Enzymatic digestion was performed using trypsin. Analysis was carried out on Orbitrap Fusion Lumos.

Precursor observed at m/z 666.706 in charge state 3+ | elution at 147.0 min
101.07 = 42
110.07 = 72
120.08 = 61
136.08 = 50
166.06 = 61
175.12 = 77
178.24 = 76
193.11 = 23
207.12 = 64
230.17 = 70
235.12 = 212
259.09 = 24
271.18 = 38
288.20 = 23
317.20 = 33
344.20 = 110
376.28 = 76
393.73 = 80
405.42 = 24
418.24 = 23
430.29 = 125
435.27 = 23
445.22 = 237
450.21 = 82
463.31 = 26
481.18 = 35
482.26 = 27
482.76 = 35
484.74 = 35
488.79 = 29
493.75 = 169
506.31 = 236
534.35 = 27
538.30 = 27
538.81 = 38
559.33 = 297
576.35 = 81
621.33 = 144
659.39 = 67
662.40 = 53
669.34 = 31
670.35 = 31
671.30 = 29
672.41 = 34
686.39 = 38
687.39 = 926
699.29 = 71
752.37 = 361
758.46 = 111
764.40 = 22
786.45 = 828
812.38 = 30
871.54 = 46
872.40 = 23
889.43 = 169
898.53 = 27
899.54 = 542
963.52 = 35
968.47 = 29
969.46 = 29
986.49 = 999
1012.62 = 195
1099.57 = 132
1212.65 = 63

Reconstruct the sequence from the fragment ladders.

A neutral mass of 1997.096 Da follows from the precursor at m/z 666.706 with charge 3+.

y ladder from the C-terminus, baseline water + proton = 19.018:
y1 175.12: +156.10 = R
y2 288.20: +113.08 = L/I
y3 435.27: +147.07 = F
y4 506.31: +71.04 = A
y5 621.33: +115.02 = D
y6 752.37: +131.04 = M
y7 889.43: +137.06 = H
y8 986.49: +97.06 = P
y9 1099.57: +113.08 = L/I
y10 1212.65: +113.08 = L/I
Subtract the last y ion from the whole peptide (MH+): 785.45 = a gap of unknown composition

b ions in order from the N-terminus, measured from a proton (1.007):
b1 317.20: +316.19 = S with the terminal +229.16
b2 430.29: +113.09 = L/I
b3 559.33: +129.04 = E
b4 687.39: +128.06 = Q
b5 786.45: +99.06 = V
b6 899.54: +113.09 = L/I
b7 1012.62: +113.08 = L/I

(+229.16)-SLEQVLLPHMDAFLR matches; calculated mass 1997.097 Da. Note that the steps do not separate L from I.

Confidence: very high
Fragment assignments: {"y1": 175.12, "y2": 288.20, "y3": 435.27, "y4": 506.31, "y5": 621.33, "y6": 752.37, "y7": 889.43, "y7(2+)": 445.22, "y8": 986.49, "y8(2+)": 493.75, "y9": 1099.57, "y10": 1212.65, "b1": 317.20, "b2": 430.29, "b3": 559.33, "b4": 687.39, "b5": 786.45, "b6": 899.54, "b7": 1012.62, "y2-NH3": 271.18, "y3-NH3": 418.24, "y7-NH3": 872.40, "y8-H2O": 968.47, "y8-NH3": 969.46, "y8-H2O(2+)": 484.74, "a4": 659.39, "a5": 758.46, "a6": 871.54, "int(PH-CO)": 207.12, "int(PH)": 235.12, "int(PHMD)": 481.18, "int(PHMDAF)": 699.29, "imm Q": 101.07, "imm H": 110.07, "imm F": 120.08, "cleaved tag": 230.17}